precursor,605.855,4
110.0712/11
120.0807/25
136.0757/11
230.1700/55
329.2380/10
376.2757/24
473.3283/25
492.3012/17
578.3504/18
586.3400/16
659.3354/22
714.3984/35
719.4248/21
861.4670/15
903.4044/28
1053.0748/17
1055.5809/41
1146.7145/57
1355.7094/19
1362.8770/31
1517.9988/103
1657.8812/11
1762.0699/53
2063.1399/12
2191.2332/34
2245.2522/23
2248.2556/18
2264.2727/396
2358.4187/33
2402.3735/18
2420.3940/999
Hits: {"[+229.1629]-WQDEDGK[+229.1629]K[+229.1629]QLEK[+229.1629]": 0.90}
Modified residues: a TMT 6/10/11-plex tag on the N-terminus, a TMT 6/10/11-plex tag on K7, a TMT 6/10/11-plex tag on K8 and a TMT 6/10/11-plex tag on K12
Formula: C97[13C]16H182N22[15N]4O31
Cleavages seen: 3 of 11
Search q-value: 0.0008
Neutral mass: 2419.391 Da
Fragment ions:
| m/z | ion |
|---|---|
| 230.17 | whole tag |
| 376.28 | y1 |
| 659.34 | b3 |
| 903.40 | b5 |
| 1518.00 | y7 |
| 1762.07 | y9 |
| 2420.39 | precursor |

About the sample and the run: The origin of the sample is Homo sapiens. Sample conditions: material: esophageal biopsy; multiplexed: Barrett's esophagus, paired adjacent normal and non-Barrett's control biopsies. Peptides were generated by digestion with trypsin. Spectra from Q Exactive HF-X. Processing: isotope clusters collapsed and converted to charge 1; other peaks left as measured.